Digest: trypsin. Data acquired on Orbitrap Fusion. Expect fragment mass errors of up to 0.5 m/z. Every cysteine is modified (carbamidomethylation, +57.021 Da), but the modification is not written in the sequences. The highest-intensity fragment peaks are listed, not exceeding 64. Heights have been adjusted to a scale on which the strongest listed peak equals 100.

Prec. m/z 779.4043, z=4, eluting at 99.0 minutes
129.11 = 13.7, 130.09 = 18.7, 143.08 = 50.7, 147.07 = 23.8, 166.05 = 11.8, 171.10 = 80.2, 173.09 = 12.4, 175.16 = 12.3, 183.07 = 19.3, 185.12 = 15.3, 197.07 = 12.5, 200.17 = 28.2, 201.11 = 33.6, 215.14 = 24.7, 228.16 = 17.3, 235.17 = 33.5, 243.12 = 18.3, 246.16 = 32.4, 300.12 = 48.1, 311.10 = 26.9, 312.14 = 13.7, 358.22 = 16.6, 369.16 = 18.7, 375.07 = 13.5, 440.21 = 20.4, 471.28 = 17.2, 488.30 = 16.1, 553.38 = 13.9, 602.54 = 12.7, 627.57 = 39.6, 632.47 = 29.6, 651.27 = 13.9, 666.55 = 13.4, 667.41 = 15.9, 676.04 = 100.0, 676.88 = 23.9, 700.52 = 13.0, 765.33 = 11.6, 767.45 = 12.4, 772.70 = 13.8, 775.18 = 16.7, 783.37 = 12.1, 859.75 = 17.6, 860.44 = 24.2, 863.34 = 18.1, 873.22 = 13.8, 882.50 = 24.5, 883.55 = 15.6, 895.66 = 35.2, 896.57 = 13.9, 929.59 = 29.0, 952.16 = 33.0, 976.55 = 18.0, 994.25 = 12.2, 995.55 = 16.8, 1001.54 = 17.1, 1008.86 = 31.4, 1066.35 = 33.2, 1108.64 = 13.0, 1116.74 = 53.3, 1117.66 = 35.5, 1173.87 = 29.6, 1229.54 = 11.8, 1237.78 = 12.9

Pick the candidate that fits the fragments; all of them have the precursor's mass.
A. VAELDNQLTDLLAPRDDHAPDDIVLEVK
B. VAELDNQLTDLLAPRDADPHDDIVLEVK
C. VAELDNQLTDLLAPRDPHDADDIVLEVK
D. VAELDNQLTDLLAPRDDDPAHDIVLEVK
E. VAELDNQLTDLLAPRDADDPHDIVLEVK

Option C. For the b and y ions, the match counts are 18 for A, 18 for B, 21 for C, 18 for D and 18 for E.

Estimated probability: 0.99
Fragment ions:
- y1-H2O, 129.11
- y1-NH3, 130.09
- a2, 143.08
- y1, 147.07
- b2, 171.10
- y2-H2O, 228.16
- y2, 246.16
- b3, 300.12
- y3-NH3, 358.22
- y3, 375.07
- y4-NH3, 471.28
- y4, 488.30
- y11^2, 627.57
- y12^2, 676.04
- y6, 700.52
- precursor-H2O^4, 775.18
- y15^2, 860.44
- y23^3, 863.34
- y16^2, 895.66
- y17^2, 952.16
- y9, 1001.54
- y18^2, 1008.86
- y19^2, 1066.35
- y20^2, 1116.74